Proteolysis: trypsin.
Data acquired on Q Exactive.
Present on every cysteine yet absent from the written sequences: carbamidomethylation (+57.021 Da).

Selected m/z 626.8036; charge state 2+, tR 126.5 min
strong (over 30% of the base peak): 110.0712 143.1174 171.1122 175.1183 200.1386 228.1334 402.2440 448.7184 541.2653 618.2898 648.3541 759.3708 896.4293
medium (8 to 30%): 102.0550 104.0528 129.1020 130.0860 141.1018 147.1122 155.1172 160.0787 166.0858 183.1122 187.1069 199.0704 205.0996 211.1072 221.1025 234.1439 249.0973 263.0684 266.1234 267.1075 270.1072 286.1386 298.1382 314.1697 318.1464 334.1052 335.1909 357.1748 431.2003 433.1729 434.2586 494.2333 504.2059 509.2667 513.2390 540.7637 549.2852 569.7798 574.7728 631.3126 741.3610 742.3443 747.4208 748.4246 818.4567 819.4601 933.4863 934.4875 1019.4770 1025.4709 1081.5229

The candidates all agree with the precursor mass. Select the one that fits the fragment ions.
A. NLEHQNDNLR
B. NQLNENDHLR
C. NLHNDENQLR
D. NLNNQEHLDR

A fits best.

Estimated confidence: near certain
Assignments: 110.0712 = immonium H | 200.1386 = a2 | 759.3708 = y6 | 618.2898 = prec-NH3²⁺ | 896.4293 = y7 | 448.7184 = y7²⁺ | 175.1183 = y1 | 402.2440 = y3 | 228.1334 = b2 | 631.3126 = y5 | 1025.4709 = y8 | 249.0973 = int(EH-H2O) | 267.1075 = int(EH) | 513.2390 = y8²⁺ | 357.1748 = b3 | 742.3443 = y6-NH3 | 102.0550 = immonium E | 266.1234 = int(HQ) | 494.2333 = b4 | 741.3610 = y6-H2O | 211.1072 = b2-NH3 | 569.7798 = y9²⁺
Probably co-isolated: AVM[Oxidation]DAVVDVTSK, 2+, precursor 625.82. Ions: 147.1122 = y1 | 171.1122 = b2 | 234.1439 = y2 | 318.1464 = b3 | 335.1909 = y3 | 433.1729 = b4 | 434.2586 = y4 | 504.2059 = b5 | 549.2852 = y5 | 648.3541 = y6 | 747.4208 = y7 | 818.4567 = y8 | 933.4863 = y9